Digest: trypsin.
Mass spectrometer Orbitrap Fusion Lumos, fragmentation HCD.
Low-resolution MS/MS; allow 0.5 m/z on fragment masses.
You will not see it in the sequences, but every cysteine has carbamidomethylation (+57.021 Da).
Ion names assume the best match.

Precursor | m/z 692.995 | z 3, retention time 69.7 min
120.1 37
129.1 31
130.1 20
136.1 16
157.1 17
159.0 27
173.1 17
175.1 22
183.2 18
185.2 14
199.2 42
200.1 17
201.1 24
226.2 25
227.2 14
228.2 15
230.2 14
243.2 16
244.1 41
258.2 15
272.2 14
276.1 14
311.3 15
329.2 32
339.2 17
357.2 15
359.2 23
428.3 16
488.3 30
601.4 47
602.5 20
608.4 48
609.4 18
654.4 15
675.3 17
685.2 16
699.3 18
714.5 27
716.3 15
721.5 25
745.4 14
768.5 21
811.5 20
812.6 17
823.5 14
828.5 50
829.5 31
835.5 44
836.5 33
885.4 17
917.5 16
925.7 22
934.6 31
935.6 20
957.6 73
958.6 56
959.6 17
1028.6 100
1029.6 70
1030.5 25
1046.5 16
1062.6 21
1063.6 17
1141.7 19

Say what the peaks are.
- 175.1: y1
- 276.1: y2
- 608.4: y5
- 721.5: y6
- 835.5: y7
- 934.6: y8
- 1062.6: y9
- 745.4: y12^2
- 230.2: b2
- 716.3: b6
- 258.2: y2-H2O
- 917.5: y8-NH3
- 699.3: b6-NH3
- 120.1: imm F
- 159.0: imm W
- 609.4: y5 iso1
- 935.6: y8 iso1
- 1063.6: y9 iso1

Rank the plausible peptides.
DNDENQWLQVNLGQFTR - 99%

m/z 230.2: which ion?
At m/z 230.2 the ion is b2, which denotes the first 2 residues (DN), charge 1+.

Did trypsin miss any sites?
The peptide contains none.